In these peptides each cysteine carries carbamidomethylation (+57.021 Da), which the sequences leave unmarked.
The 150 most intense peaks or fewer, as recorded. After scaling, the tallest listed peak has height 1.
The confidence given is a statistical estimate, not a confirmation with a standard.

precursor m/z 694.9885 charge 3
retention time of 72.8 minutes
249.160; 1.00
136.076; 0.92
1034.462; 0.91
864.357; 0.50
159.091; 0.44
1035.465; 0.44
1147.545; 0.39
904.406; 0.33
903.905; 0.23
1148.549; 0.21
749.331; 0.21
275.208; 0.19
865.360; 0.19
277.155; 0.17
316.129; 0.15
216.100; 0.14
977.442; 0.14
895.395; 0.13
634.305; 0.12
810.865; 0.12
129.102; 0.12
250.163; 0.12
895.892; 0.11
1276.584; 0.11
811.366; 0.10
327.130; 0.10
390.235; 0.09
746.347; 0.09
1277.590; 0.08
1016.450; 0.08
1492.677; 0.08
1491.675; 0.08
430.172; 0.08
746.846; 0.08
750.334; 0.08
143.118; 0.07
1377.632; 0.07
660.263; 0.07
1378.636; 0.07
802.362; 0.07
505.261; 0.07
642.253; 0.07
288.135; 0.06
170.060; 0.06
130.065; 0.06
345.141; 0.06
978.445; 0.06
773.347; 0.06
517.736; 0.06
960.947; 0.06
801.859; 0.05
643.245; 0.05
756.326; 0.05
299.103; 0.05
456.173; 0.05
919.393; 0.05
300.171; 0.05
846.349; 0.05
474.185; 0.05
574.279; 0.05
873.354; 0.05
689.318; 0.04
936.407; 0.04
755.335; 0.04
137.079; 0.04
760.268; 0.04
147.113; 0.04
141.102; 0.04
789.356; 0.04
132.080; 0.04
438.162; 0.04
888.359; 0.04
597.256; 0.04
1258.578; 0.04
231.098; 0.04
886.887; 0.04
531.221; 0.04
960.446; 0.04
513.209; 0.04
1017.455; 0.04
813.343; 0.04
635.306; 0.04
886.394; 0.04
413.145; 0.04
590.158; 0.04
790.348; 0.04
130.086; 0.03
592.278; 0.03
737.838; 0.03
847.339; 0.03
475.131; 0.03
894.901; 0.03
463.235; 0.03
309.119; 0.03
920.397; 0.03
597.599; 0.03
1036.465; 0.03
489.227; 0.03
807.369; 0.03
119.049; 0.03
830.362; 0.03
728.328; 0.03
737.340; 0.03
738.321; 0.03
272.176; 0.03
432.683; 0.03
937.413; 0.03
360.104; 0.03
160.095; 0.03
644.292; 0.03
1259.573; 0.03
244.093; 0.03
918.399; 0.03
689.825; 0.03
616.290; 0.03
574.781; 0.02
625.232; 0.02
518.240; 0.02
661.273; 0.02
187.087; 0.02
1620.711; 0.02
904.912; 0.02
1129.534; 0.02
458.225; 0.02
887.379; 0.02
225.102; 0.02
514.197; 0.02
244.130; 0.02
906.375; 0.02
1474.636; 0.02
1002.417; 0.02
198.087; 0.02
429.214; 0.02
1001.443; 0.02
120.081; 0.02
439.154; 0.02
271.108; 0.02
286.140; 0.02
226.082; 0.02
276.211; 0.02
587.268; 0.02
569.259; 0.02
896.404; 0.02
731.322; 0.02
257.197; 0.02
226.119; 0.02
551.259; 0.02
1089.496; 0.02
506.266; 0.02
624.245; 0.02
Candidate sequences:
1. YLWENTEIGIDDEDDKK, probability 99%
PTMs: none
Chemical formula: C91H135N21O35
Monoisotopic mass: 2081.9429 Da
Precursor error: +0.3 ppm
Matched intensity: 86%
Bond coverage: 16 of 16
Organism: Pisum sativum
Precursor neutral mass: 2081.944 Da
Labelled peaks: {"147.11": "y1", "275.21": "y2", "390.24": "y3", "505.26": "y4", "634.31": "y5", "749.33": "y6", "864.36": "y7", "432.68": "y7(2+)", "977.44": "y8", "489.23": "y8(2+)", "1034.46": "y9", "517.74": "y9(2+)", "1147.55": "y10", "574.28": "y10(2+)", "1276.58": "y11", "1377.63": "y12", "689.32": "y12(2+)", "1491.68": "y13", "746.35": "y13(2+)", "1620.71": "y14", "810.87": "y14(2+)", "903.91": "y15(2+)", "960.45": "y16(2+)", "277.16": "b2", "463.24": "b3", "592.28": "b4", "807.37": "b6", "936.41": "b7", "129.10": "y1-18", "130.09": "y1-17", "257.20": "y2-18", "244.13": "y4-18(2+)", "616.29": "y5-18", "731.32": "y6-18", "846.35": "y7-18", "847.34": "y7-17", "1016.45": "y9-18", "1129.53": "y10-18", "1258.58": "y11-18", "737.34": "y13-18(2+)", "737.84": "y13-17(2+)", "801.86": "y14-18(2+)", "894.90": "y15-18(2+)", "895.40": "y15-17(2+)", "789.36": "b6-18", "790.35": "b6-17", "918.40": "b7-18", "919.39": "b7-17", "1089.50": "b9-17", "249.16": "a2", "198.09": "int(NT-18)", "216.10": "int(NT)", "226.08": "int(EN-18)", "231.10": "int(TE)", "244.09": "int(EN)", "272.18": "int(LW-28)", "286.14": "int(GID)", "288.14": "int(WE-28)", "300.17": "int(LW)", "316.13": "int(WE)", "327.13": "int(ENT-18)", "345.14": "int(ENT)", "360.10": "int(DDE)", "429.21": "int(LWE)", "430.17": "int(WEN)", "458.23": "int(NTEI)", "474.19": "int(ENTE)", "475.13": "int(DDED)", "531.22": "int(WENT)", "136.08": "immonium Y", "159.09": "immonium W", "137.08": "immonium Y M+1", "160.10": "immonium W M+1", "250.16": "a2 M+1", "276.21": "y2 M+1", "506.27": "y4 M+1", "518.24": "y9(2+) M+1", "574.78": "y10(2+) M+1", "635.31": "y5 M+1", "689.83": "y12(2+) M+1", "746.85": "y13(2+) M+1", "750.33": "y6 M+1", "802.36": "y14-18(2+) M+1", "811.37": "y14(2+) M+1", "865.36": "y7 M+1", "895.89": "y15-17(2+) M+1", "904.41": "y15(2+) M+1", "904.91": "y15(2+) M+2", "920.40": "b7-17 M+1", "937.41": "b7 M+1", "960.95": "y16(2+) M+1", "978.45": "y8 M+1", "1017.46": "y9-18 M+1", "1035.47": "y9 M+1", "1036.47": "y9 M+2", "1148.55": "y10 M+1", "1259.57": "y11-18 M+1", "1277.59": "y11 M+1", "1378.64": "y12 M+1", "1492.68": "y13 M+1"}

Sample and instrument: The analysed material came from Lathyrus oleraceus. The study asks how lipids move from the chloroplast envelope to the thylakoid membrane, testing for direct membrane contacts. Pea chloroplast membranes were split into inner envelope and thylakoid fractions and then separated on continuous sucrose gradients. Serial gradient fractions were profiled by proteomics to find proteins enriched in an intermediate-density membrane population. Recorded for this sample: material: chloroplast membrane fraction; extract: sucrose gradient membrane fraction, in-gel tryptic digest. Proteins were subjected to digestion with trypsin. The instrument was Orbitrap Eclipse.